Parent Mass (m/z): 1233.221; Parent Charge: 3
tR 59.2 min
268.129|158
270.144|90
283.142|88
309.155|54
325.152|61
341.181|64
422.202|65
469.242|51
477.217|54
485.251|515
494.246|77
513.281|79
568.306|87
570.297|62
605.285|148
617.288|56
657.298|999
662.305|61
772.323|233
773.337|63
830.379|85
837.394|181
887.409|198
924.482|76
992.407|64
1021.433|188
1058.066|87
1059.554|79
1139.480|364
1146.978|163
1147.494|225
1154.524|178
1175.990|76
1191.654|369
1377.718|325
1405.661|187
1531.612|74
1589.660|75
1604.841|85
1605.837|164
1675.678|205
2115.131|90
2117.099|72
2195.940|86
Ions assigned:
| m/z | ion |
|---|---|
| 485.251 | y3 +FYR |
| 657.298 | y5 +GD |
| 772.323 | y6 +D |
| 992.407 | y8 +GY |
| 1139.480 | y9 +F |
| 1531.612 | y13 |
| 1675.678 | y15 +SG |
| 1021.433 | y19++ |
| 2195.940 | y21 +PG |
| 1146.978 | y22++ +P |
| 283.142 | b3 +GPQ |
| 477.217 | b5 +GH |
| 605.285 | b6 +Q |
| 662.305 | b7 +G |
| 830.379 | b9 +PA |
| 887.409 | b10 +G |
| 1154.524 | b13 +PP[+15.9949]G |
| 1405.661 | b16 +PPG |
| 617.288 | b14-H2O++ |
| 268.129 | int(GPP[+15.9949]) |
| 270.144 | int(P[+15.9949]GV) |
| 309.155 | int(GPPG) |
| 325.152 | int(GPP[+15.9949]G) |
| 422.202 | int(P[+15.9949]GPPG) |
ID: GPQGHQGPAGPP[+15.9949]GPPGPPGPP[+15.9949]GVSGGGYDFGYDGDFYR
Confidence: very low
Other possibilities: -
Neutral mass: 3696.641 Da

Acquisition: Taxon: Homo sapiens. Conditions of this sample: material: skin, hip; extract: insoluble ECM fraction (CNBr digest). Enzyme: trypsin. What were the spectra measured on? LTQ Orbitrap Velos.